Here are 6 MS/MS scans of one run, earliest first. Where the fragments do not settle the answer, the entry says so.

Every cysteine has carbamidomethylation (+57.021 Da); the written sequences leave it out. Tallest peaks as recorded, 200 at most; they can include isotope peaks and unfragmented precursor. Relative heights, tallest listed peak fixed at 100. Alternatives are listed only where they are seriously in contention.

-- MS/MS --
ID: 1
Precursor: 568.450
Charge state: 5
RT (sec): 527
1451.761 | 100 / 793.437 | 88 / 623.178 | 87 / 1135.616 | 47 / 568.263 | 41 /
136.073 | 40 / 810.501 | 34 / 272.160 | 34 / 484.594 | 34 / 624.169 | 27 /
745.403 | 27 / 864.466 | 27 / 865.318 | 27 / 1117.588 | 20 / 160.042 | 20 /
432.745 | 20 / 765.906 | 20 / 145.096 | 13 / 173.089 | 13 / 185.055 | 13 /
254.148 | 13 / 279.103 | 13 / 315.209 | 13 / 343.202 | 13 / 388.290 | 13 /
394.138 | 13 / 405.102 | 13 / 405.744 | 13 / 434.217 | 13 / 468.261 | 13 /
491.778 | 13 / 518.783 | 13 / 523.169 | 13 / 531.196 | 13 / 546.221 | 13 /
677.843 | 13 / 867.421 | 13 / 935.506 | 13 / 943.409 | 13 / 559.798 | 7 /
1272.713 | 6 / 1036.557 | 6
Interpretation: AM[+15.9949]CEDLEYDDEPDDEGKPQKRPGK
Certainty: 0.60
Not ruled out: anything else 0.40
What each peak is:
136.073,immonium Y
405.744,y7 2+
484.594,y13 3+
523.169,int. EYDD
623.178,b5
810.501,y7
865.318,b7
1451.761,y13

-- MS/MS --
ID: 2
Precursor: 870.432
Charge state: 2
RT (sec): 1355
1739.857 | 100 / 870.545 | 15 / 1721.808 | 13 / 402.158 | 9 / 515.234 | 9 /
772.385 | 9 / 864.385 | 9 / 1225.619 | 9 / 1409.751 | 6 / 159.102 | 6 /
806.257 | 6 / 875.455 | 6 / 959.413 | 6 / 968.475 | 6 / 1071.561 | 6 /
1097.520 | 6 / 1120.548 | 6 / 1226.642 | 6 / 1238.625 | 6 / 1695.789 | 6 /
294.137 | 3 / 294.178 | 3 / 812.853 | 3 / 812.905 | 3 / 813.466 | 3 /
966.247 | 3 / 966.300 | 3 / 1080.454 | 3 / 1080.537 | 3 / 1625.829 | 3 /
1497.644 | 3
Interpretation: DSQAIKEWISTNGYK
Certainty: 0.99
Not ruled out: none close
Calculated monoisotopic mass: 1738.8526 Da
Order taken from the database: S2-Q3, W8-I9, S10-K15
What each peak is:
402.158,b4
772.385,b7
812.905,y14 2+
968.475,y8
1071.561,b9
1097.520,y9
1225.619,y10
1409.751,y12
1739.857,precursor

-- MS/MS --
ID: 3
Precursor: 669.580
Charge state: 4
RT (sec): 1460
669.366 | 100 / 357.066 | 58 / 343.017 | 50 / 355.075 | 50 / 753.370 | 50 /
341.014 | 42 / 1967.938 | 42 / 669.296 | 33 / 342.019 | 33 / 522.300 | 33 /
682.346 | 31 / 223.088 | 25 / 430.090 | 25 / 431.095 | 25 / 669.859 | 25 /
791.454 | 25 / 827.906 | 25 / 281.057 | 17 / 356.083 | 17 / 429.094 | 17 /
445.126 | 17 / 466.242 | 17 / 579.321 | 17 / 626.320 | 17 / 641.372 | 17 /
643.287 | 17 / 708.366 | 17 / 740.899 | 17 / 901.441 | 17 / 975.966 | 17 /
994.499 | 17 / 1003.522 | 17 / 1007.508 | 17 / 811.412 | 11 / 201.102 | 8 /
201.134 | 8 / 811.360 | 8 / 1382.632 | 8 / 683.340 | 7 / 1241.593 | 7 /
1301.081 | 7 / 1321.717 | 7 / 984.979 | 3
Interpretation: HVTGAIEPTDIRQGEGNFACFISR
Certainty: 0.90
Not ruled out: none close
Calculated monoisotopic mass: 2674.2922 Da
Order taken from the database: H1-A5, P8-D10, I11-F18, F21-R24
What each peak is:
466.242,b5
522.300,y4
579.321,b6
682.346,y5
708.366,b7
753.370,y6
827.906,y14 2+
975.966,y17-NH3 2+
1967.938,y17

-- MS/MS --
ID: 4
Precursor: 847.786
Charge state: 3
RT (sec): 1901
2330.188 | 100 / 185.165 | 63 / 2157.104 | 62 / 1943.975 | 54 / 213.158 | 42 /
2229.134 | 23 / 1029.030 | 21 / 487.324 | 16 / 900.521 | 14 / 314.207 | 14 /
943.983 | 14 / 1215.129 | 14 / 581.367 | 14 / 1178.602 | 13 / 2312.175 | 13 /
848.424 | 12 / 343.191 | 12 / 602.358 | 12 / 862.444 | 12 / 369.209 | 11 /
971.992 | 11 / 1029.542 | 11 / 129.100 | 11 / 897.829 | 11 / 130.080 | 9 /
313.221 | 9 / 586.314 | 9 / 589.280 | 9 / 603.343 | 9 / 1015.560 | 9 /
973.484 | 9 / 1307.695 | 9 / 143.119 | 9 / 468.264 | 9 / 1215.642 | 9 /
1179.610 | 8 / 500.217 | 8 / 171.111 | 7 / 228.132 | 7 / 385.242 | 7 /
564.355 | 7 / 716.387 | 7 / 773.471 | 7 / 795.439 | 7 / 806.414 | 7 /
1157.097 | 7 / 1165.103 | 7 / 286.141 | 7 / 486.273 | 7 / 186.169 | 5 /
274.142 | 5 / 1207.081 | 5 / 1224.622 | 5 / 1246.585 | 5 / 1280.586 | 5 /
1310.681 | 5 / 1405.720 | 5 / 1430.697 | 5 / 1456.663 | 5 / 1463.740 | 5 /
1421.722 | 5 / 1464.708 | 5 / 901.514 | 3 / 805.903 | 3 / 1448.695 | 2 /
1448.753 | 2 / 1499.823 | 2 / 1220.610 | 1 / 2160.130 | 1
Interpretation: IVTATLGYLTSDKYDQAVDNLIK
Certainty: 0.90
Not ruled out: none close
Calculated monoisotopic mass: 2540.3374 Da
Order taken from the database: I1-V2, T5-L6, G7-S11, D12-K13, Q16-V18, N20-K23
What each peak is:
185.165,a2
186.169,a2 isotope
213.158,b2
286.141,int. AVD
314.207,b3
385.242,b4
487.324,y4
581.367,b6-H2O
602.358,y5
900.521,y8
971.992,y17 2+
1015.560,y9
1165.103,y21 2+
1178.602,y10
1179.610,y10 isotope
1421.722,y12
2157.104,y19
2312.175,y21-NH3

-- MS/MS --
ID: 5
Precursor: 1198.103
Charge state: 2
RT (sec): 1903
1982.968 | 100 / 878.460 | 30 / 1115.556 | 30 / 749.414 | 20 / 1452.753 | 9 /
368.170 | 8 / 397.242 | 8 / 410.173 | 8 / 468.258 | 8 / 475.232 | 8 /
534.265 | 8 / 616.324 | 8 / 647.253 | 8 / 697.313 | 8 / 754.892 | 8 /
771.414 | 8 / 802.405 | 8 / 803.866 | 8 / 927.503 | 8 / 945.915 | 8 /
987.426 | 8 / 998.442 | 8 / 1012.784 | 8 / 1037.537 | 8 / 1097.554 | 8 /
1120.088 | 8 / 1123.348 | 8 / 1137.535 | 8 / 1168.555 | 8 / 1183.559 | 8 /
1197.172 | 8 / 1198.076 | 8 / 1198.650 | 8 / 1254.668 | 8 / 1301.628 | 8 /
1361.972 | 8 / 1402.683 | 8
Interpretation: LGIEPPAAEPASFPEANAVDLMR
Certainty: 0.60
Not ruled out: anything else 0.40
What each peak is:
534.265,y4
616.324,y5-NH3
749.414,b8
878.460,b9
1097.554,y10-H2O
1115.556,y10
1402.683,y13-H2O
1982.968,y19

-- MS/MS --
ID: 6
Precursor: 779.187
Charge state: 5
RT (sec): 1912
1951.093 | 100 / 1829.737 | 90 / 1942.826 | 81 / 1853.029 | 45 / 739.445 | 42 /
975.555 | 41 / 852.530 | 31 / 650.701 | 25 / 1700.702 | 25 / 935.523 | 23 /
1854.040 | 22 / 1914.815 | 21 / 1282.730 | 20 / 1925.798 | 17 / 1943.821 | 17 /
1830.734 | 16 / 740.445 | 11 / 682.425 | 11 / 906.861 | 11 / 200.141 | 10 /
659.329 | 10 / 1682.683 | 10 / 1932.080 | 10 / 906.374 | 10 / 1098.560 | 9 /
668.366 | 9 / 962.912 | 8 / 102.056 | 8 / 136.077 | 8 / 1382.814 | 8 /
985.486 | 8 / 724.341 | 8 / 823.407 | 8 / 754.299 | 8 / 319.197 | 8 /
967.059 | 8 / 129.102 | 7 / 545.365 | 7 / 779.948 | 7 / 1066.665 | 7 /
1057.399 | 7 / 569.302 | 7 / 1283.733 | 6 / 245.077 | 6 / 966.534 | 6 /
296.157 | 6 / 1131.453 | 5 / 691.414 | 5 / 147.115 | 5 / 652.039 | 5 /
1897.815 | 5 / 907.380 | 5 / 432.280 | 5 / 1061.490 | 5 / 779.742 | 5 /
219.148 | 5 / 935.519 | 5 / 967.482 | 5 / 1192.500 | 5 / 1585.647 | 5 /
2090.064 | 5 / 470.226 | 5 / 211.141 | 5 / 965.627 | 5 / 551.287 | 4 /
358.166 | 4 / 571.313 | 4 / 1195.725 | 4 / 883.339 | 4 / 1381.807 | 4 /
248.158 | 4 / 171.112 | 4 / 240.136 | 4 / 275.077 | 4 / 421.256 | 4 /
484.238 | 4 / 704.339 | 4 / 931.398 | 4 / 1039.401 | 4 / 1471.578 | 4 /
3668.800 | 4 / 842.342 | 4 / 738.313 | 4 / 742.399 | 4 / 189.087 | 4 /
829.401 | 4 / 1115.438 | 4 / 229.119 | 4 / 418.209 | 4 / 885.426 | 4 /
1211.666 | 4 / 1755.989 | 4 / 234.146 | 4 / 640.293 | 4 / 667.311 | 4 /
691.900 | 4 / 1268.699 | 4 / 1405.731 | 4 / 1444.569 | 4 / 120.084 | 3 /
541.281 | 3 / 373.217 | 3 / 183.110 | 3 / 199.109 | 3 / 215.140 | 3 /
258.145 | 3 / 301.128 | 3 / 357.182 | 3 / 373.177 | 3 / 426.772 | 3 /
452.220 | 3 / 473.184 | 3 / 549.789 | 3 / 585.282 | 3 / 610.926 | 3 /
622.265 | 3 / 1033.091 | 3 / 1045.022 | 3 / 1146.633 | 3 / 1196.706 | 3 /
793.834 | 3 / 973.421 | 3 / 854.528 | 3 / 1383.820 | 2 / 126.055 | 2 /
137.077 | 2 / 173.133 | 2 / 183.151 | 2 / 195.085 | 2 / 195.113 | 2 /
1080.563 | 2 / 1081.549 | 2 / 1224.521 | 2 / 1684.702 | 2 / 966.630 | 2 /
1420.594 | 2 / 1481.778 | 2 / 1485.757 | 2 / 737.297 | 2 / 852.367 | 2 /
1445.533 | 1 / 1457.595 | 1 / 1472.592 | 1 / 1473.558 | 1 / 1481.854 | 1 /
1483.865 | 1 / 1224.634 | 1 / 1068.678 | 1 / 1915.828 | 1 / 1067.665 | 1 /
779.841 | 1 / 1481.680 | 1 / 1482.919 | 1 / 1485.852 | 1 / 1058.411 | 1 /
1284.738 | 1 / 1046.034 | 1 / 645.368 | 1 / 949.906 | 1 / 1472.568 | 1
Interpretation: EKEHDDESSGKDDLDELPPTSSVVSETLIGHILATK
Certainty: 0.99
Not ruled out: none close
Calculated monoisotopic mass: 3890.8909 Da
Order taken from the database: E1-K2, E3-D6, G10-L14, T20-V23
What each peak is:
102.056,a1
129.102,y1-H2O
147.115,y1
171.112,int. IG
189.087,int. TS
195.085,int. GH
195.113,int. PP
199.109,int. PT
215.140,int. TL
229.119,int. DL
240.136,b2-H2O
245.077,int. DE
248.158,y2
258.145,b2
319.197,y3
421.256,int. LIGH
426.772,y8 2+
432.280,y4
470.226,int. PPTSS
473.184,int. DLDE
545.365,y5
571.313,int. PTSSVV
650.701,y19 3+
682.425,y6
691.414,y13 2+
739.445,y7
740.445,y7 isotope
754.299,b6
842.342,b15-NH3 2+
852.530,y8
883.339,b7
906.374,b16-H2O 2+
906.861,b16-NH3 2+
962.912,b17-H2O 2+
965.627,y9
966.534,y19-H2O 2+
966.630,y9 isotope
975.555,y19 2+
1039.401,b9-H2O
1057.399,b9
1058.411,b9 isotope
1066.665,y10
1067.665,y10 isotope
1068.678,y10 2nd isotope
1195.725,y11
1224.521,b11-H2O
1282.730,y12
1283.733,y12 isotope
1284.738,y12 2nd isotope
1381.807,y13
1585.647,b14
1682.683,b15-H2O
1700.702,b15
1755.989,y17
1829.737,b16
1830.734,b16 isotope
1853.029,y18
1854.040,y18 isotope
1914.815,a17
1915.828,a17 isotope
1925.798,b17-NH3
1932.080,y19-H2O
1942.826,b17
1943.821,b17 isotope

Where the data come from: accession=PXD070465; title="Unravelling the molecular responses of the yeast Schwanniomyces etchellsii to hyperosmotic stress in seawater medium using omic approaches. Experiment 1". Experimental condition: organism: Schwanniomyces etchellsii; strain: CECT 11406; material: yeast cells. Digestion was done with trypsin. Instrument of acquisition: TripleTOF 6600+.